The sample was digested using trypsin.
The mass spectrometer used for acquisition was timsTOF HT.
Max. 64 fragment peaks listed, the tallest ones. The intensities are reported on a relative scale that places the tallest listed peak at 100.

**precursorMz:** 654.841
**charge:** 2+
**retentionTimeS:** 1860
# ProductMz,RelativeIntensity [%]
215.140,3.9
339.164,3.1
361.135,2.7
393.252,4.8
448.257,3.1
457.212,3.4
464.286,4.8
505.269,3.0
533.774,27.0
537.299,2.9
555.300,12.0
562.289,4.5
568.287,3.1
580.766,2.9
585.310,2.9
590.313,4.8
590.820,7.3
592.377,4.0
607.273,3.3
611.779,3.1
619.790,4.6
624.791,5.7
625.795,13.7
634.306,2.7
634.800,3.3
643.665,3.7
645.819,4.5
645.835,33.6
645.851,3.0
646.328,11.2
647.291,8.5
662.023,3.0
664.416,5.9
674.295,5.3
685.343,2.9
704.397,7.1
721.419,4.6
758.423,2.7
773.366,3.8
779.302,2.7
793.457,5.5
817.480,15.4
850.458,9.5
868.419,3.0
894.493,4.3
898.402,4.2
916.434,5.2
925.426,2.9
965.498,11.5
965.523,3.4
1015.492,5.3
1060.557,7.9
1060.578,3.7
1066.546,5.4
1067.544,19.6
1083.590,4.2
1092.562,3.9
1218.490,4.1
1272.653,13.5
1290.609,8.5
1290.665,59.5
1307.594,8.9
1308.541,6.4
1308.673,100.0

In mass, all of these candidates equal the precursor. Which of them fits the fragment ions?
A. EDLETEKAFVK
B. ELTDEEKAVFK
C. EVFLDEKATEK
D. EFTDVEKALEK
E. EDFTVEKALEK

B

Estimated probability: 99%
Peak annotations: [(1308.673, "parent"), (645.835, "parent-H2O²⁺"), (533.774, "y9²⁺"), (965.498, "y8"), (646.328, "parent-NH3²⁺"), (850.458, "y7"), (704.397, "y6-NH3"), (1066.546, "y9"), (1015.492, "b9"), (916.434, "b8"), (393.252, "y3"), (464.286, "y4"), (590.313, "y10²⁺"), (721.419, "y6"), (898.402, "b8-H2O"), (592.377, "y5"), (215.140, "a2")]